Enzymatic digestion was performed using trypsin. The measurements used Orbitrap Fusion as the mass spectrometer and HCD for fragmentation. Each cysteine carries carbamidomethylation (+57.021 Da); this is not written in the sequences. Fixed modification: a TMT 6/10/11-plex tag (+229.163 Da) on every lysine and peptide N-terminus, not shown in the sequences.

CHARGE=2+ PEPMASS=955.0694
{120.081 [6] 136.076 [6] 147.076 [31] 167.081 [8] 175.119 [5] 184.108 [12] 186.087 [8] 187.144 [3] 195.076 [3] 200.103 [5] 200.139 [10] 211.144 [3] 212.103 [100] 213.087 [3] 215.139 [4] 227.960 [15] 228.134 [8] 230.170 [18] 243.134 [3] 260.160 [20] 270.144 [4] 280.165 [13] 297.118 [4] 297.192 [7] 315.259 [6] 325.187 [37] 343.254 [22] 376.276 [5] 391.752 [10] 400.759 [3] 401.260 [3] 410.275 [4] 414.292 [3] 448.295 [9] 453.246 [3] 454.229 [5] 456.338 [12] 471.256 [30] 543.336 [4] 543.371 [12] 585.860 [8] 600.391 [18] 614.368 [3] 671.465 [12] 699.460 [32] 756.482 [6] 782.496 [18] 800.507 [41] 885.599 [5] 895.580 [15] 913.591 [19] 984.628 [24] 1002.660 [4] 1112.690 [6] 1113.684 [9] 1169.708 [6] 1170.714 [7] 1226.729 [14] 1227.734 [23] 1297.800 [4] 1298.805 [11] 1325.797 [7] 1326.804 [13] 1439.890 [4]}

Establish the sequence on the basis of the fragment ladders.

Precursor m/z = 955.0694, charge = 2+, neutral mass = 1908.124 Da.

Here is the y series, read from the C-terminus and starting from water plus a proton (19.018):
y1 147.076: +128.058 = Q
y2 260.160: +113.084 = L/I
y4 471.256: +211.096 = a gap that may be N + P (this step gives no order)
Remainder from the last y ion to MH+: 1437.88 = an unresolved gap

Here is the b series, read from the N-terminus and starting from a proton (1.007):
b1 343.254: +342.247 = L/I with the terminal +229.16
b2 456.338: +113.084 = L/I
b3 543.371: +87.033 = S
b4 600.391: +57.020 = G
b5 699.460: +99.069 = V
b6 800.507: +101.047 = T
b7 913.591: +113.084 = L/I
b8 984.628: +71.037 = A
b9 1112.690: +128.062 = Q
b10 1169.708: +57.018 = G
b11 1226.729: +57.021 = G
b12 1325.797: +99.068 = V

The complement of y 471.256 lies 113.09 from b 1325.797: L/I

Together the steps give LLSGVTLAQGGVL[gap 211.096]LQ, with each open stretch written as its mass. I and L are not distinguished.

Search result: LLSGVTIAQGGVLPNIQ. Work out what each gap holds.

- PN: calculated 211.096, observed 211.096
Whole peptide: calculated 1908.125 Da, measured 1908.124.

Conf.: 99%
Ions assigned:
  147.08 y1
  184.11 int PN-CO
  186.09 int QG
  187.14 int TI-CO
  200.10 int AQ
  200.14 int NI-CO
  211.14 int LP
  212.10 int PN
  215.14 int TI
  228.13 int NI
  230.17 cleaved tag
  243.13 y2-NH3
  260.16 y2
  315.26 a1
  325.19 int LPN
  343.25 b1
  453.25 y4-H2O
  454.23 y4-NH3
  456.34 b2
  471.26 y4
  543.37 b3
  600.39 b4
  671.47 a5
  699.46 b5
  782.50 b6-H2O
  800.51 b6
  885.60 a7
  895.58 b7-H2O
  913.59 b7
  984.63 b8
  1112.69 b9
  1169.71 b10
  1170.71 b10 iso1
  1226.73 b11
  1297.80 a12
  1325.80 b12